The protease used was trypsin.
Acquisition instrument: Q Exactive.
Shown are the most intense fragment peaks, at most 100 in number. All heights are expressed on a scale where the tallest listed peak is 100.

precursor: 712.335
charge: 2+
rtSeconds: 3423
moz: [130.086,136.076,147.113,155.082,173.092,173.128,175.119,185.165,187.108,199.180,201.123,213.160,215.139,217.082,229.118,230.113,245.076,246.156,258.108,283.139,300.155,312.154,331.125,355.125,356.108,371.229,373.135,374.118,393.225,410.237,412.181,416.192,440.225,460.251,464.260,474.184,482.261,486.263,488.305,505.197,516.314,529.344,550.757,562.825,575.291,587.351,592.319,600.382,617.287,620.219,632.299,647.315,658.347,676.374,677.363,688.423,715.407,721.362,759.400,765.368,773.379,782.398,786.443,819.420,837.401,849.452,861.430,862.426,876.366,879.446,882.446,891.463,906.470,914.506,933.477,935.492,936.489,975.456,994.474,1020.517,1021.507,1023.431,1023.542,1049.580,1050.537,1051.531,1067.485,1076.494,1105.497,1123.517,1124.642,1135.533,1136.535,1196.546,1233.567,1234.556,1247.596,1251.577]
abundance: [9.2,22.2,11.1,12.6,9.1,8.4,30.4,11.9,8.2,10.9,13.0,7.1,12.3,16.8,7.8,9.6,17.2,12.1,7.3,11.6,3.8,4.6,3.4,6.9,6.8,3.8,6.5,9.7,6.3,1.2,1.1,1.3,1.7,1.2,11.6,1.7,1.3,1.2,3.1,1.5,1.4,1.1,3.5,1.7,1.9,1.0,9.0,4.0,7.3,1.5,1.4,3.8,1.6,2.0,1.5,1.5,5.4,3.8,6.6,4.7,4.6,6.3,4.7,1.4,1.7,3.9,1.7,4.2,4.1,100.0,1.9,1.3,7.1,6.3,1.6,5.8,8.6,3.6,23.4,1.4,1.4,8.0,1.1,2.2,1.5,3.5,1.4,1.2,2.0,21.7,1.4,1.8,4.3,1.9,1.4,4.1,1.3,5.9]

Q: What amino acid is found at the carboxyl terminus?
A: R (arginine).

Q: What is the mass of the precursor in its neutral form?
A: Multiplying (m/z − 1.00728) by 2 gives a neutral mass of 1422.655 Da.

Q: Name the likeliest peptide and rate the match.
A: ATQEDPW(+3.99)QAFAR
Certainty: good

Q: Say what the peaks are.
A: {"879.446": "y7+", "175.119": "y1+", "994.474": "y8+", "1123.517": "y9+", "245.076": "int. ED", "217.082": "int. ED-CO", "155.082": "b2-H2O+", "246.156": "y2+", "464.260": "y4+", "283.139": "b3-H2O+", "230.113": "int. TQ", "173.092": "b2+", "592.319": "y5+", "617.287": "y10-H2O++", "258.108": "int. QE", "355.125": "int. QED-H2O", "373.135": "int. QED", "782.398": "y6+", "393.225": "y3+", "1251.577": "y10+", "765.368": "y6-NH3+", "862.426": "y7-NH3+", "1234.556": "y10-NH3+", "1105.497": "y9-H2O+", "575.291": "y5-NH3+", "440.225": "y7++", "474.184": "int. TQED", "1233.567": "y10-H2O+", "416.192": "int. PW(+3.99)Q", "412.181": "b4-H2O+"}